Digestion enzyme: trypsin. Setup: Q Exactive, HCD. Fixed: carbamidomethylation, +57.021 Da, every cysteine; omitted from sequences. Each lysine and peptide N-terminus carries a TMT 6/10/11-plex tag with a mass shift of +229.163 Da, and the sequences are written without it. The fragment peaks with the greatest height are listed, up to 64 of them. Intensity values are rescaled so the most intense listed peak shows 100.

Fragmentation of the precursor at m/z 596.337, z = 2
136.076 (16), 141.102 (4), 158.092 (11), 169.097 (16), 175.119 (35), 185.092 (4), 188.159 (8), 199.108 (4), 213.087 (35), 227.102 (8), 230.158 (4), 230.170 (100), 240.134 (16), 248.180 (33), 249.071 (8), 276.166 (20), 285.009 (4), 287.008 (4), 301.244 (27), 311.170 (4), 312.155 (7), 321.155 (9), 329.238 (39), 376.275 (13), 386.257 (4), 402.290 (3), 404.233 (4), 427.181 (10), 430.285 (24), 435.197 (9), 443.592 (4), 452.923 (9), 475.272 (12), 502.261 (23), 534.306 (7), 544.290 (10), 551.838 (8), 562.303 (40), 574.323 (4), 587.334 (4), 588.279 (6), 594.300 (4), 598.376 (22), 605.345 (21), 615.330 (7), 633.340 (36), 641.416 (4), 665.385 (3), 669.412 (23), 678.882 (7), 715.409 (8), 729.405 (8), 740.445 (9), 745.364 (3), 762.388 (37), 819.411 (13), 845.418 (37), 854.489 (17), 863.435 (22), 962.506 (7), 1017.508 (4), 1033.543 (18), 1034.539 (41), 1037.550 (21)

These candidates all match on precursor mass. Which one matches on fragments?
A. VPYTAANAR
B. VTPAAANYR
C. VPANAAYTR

VTPAAANYR, labeled B.

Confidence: 99%
Annotation: [(175.119, "y1"), (594.300, "y5"), (762.388, "y7"), (863.435, "y8"), (329.238, "b1"), (430.285, "b2"), (598.376, "b4"), (669.412, "b5"), (740.445, "b6"), (854.489, "b7"), (158.092, "y1-17"), (321.155, "y2-17"), (435.197, "y3-17"), (745.364, "y7-17"), (845.418, "y8-18"), (301.244, "a1"), (402.290, "a2"), (641.416, "a5"), (587.334, "prec-18^2"), (240.134, "internal-PAA"), (311.170, "internal-PAAA"), (588.279, "internal-PAAANY"), (136.076, "immonium Y"), (230.170, "whole tag")]